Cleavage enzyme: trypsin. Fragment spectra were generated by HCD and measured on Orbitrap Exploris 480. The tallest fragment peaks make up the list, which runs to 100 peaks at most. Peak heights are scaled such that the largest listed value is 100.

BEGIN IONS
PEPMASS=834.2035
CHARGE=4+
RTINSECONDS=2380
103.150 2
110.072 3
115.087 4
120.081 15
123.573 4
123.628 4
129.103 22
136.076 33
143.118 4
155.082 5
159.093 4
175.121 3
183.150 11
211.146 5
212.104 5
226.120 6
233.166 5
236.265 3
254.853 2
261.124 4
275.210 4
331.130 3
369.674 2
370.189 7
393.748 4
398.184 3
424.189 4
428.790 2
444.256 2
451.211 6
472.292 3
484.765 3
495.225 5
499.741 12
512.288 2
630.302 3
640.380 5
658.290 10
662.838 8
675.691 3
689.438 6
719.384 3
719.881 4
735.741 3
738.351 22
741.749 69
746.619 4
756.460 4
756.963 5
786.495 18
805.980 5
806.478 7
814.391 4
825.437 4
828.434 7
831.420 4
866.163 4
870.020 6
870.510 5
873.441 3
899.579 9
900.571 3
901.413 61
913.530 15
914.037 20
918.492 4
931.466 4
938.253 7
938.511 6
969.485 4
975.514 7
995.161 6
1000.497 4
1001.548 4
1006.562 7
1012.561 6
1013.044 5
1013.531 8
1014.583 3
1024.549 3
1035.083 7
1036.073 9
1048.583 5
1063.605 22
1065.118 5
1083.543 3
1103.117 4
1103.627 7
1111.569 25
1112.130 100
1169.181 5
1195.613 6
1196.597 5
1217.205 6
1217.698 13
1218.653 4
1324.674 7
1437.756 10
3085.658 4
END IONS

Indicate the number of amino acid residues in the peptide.
Its length is 29 residues.

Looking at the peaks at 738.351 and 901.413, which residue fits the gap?
The spacing comes out at 163.062. That corresponds to tyrosine (Y), residue mass 163.063.

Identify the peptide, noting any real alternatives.
DKPYYAYPLPGGWSQVVLREDLPPGFIKK, very high

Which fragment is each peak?
275.21: y2
689.44: y6
786.50: y7
393.75: y7 2+
899.58: y8
1014.58: y9
756.46: y13 2+
805.98: y14 2+
870.02: y15 2+
913.53: y16 2+
1006.56: y17 2+
1035.08: y18 2+
1063.61: y19 2+
1112.13: y20 2+
741.75: y20 3+
1217.21: y22 2+
866.16: y23 3+
738.35: b6
369.67: b6 2+
901.41: b7
451.21: b7 2+
499.74: b8 2+
1111.57: b9
129.10: y1-H2O
1103.12: y20-H2O 2+
1103.63: y20-NH3 2+
226.12: b2-H2O
155.08: int PG
183.15: int PL-CO
211.15: int PL
212.10: int PGG
261.12: int PY
398.18: int PGGW
424.19: int PYY
495.23: int PYYA
512.29: int PPGFI
658.29: int PYYAY
120.08: immonium F
136.08: immonium Y
159.09: immonium W
756.96: y13 2+ M+1
806.48: y14 2+ M+1
914.04: y16 2+ M+1
1217.70: y22 2+ M+1

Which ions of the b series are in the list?
b6, b7, b8 and b9.

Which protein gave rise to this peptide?
ParB-like catalytic effector domain-containing protein (SAMN02745219_02057, A0A1M6HN15, Desulfofundulus thermosubterraneus), residues 143 to 171.

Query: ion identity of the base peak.
At m/z 1112.130: y20 2+, corresponding to the last 20 residues (PGGWSQVVLREDLPPGFIKK), charge 2+.